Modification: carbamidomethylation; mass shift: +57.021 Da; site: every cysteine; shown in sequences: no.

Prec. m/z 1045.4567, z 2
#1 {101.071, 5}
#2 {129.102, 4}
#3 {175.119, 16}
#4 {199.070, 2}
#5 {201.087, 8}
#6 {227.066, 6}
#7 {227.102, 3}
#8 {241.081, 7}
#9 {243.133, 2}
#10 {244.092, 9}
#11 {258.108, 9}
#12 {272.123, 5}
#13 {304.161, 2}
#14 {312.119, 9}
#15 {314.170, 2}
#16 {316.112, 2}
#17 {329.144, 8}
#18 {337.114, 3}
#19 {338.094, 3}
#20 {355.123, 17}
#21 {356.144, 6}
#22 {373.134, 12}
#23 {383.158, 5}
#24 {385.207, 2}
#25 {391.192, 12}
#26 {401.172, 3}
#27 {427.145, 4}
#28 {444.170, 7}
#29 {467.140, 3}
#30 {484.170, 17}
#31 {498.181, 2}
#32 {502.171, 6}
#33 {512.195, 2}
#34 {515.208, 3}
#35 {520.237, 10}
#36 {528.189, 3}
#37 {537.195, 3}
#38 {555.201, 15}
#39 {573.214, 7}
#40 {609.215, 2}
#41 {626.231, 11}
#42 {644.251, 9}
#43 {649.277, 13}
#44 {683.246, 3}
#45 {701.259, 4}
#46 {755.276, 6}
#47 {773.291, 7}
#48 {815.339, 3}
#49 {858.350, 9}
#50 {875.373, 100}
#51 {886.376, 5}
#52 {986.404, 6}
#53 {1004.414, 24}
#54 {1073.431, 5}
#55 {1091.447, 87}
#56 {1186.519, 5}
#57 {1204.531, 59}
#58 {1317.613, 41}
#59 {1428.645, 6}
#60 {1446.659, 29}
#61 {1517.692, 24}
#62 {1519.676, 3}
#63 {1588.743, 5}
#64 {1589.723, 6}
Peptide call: EDQEAAELLSEPEEESER
P(correct): 99%
Also possible: none
PTMs: none | Chemical formula: C84H132N22O40 | Backbone bonds with an ion: 14 of 17 | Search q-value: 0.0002 | Neutral mass: 2088.899 Da | Order not fixed by the main ion series: E1-Q3, P12-E13
Labelled peaks:
101.071,Imm-Q
175.119,y1
201.087,int EA
227.066,b2-H2O
227.102,int EP
243.133,int EL
244.092,int DQ
258.108,int QE
272.123,int EAA
304.161,y2
314.170,int AEL
329.144,int QEA
355.123,b3-H2O
356.144,int EPE
373.134,b3
385.207,int AAEL
391.192,y3
444.170,int DQEA
484.170,b4-H2O
520.237,y4
555.201,b5-H2O
573.214,b5
644.251,b6
649.277,y5
701.259,int PEEESE
755.276,b7-H2O
773.291,b7
858.350,y7-NH3
875.373,y7
886.376,b8
986.404,y8-H2O
1004.414,y8
1073.431,y9-H2O
1091.447,y9
1186.519,y10-H2O
1204.531,y10
1317.613,y11
1428.645,y12-H2O
1446.659,y12
1517.692,y13
1588.743,y14

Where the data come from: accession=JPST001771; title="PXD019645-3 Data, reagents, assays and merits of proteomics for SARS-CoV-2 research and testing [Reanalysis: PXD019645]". The study provides deep proteomes of cell line models used in SARS-CoV-2 research (Calu-3, Caco-2, ACE2-transfected A549, Vero E6) and follows proteome changes upon SARS-CoV-2 infection of Vero E6 cells. It also builds spectral libraries for DIA and PRM assays of viral proteins. Recorded for this sample: material: cells. Peptides were generated by digestion with trypsin. MS used: Orbitrap Fusion Lumos.